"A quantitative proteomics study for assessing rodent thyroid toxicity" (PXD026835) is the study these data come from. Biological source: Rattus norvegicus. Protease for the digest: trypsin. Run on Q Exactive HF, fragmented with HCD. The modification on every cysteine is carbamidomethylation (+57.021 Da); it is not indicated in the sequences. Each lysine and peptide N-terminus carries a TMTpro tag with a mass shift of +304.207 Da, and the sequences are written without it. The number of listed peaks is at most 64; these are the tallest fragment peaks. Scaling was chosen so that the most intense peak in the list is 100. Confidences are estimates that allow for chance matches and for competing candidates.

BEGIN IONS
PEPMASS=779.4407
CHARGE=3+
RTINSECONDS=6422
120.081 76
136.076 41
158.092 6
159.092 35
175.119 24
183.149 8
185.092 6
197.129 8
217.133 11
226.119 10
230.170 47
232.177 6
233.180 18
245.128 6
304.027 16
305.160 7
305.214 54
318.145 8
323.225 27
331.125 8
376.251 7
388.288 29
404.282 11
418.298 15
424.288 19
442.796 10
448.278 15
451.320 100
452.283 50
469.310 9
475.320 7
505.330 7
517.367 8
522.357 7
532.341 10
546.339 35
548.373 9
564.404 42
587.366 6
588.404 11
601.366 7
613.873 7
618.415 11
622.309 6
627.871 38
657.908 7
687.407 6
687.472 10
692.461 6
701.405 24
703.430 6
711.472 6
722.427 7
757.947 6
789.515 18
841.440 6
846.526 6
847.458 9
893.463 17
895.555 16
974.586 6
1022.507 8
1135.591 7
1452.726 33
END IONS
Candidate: FKPGYLEATVNWFR (99%)
PTMs: only the fixed ones; Molecular formula: C100[13C]14H168N22[15N]4O26; Calculated mass: 2335.2974 Da; Precursor mass error: +1.2 ppm; Backbone bonds with an ion: 8 of 13; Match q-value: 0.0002; Taxon: Rattus norvegicus
Fragment assignments:
- 120.08: immonium F
- 305.21: tag ion
- 452.28: b1
- 136.08: immonium Y
- 159.09: immonium W
- 1452.73: y12
- 175.12: y1
- 424.29: a1
- 893.46: y7
- 442.80: b2++
- 318.15: internal-PGY
- 1022.51: y8
- 305.16: y2-NH3
- 601.37: b5++
- 722.43: b7++
- 1135.59: y9
- 657.91: b6++
- 158.09: y1-NH3
- 757.95: b8++
- 622.31: y4